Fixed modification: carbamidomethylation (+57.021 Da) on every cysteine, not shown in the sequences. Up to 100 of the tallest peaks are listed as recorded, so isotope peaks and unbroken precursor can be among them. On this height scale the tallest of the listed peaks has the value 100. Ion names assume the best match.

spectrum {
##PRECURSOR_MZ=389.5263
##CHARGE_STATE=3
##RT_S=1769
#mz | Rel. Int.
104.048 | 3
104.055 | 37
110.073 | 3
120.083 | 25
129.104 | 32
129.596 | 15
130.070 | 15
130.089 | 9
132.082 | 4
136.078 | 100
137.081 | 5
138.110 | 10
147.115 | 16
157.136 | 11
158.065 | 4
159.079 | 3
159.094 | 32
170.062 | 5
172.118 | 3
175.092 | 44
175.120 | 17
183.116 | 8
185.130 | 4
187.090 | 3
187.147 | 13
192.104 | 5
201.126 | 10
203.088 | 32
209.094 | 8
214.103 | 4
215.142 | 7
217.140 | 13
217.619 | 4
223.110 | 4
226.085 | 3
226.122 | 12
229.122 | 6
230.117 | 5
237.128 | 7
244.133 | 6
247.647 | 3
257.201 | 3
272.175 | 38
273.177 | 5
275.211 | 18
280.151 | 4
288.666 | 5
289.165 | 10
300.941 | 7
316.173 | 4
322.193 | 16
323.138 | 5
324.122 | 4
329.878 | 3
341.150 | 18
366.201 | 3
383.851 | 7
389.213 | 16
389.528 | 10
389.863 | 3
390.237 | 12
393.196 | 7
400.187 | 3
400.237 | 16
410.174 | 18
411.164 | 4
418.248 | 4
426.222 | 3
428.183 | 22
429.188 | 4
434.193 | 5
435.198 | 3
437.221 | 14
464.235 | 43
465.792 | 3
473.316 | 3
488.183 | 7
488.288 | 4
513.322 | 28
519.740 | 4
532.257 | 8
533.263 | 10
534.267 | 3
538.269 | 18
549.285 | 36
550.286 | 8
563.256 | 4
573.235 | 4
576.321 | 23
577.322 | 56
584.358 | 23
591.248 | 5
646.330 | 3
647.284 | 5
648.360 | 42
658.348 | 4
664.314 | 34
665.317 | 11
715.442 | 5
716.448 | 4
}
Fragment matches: 136.078 immonium Y, 159.094 immonium W, 129.104 y1-H2O+, 576.321 y4+, 428.183 b4+, 410.174 b4-H2O+, 275.211 y2+, 341.150 b3+, 147.115 y1+, 129.596 y2-NH3++, 226.122 b2+, 389.528 precursor+++, 138.110 y2++, 130.089 y1-NH3+, 209.094 b2-NH3+, 383.851 precursor-NH3+++, 137.081 immonium Y iso1, 323.138 b3-H2O+, 288.666 y4++, 591.248 b5+, 429.188 b4+ iso1, 563.256 a5+, 519.740 y8++, 324.122 b3-NH3+, 280.151 y4-NH3++, 573.235 b5-H2O+, 257.201 y2-H2O+, 400.187 a4+, 389.863 precursor+++ iso1
Top candidate: KN(-nh3)DSYWDKK
ID confidence: 0.75
Not ruled out: none close

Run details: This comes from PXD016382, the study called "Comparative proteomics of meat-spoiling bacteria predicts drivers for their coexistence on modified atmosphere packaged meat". Sample details: material: bacterial cells; medium: meat simulation medium; time: exponential growth phase. Enzyme used for proteolysis: trypsin. The fragmentation method was HCD, and the measurements were made on Q Exactive HF-X.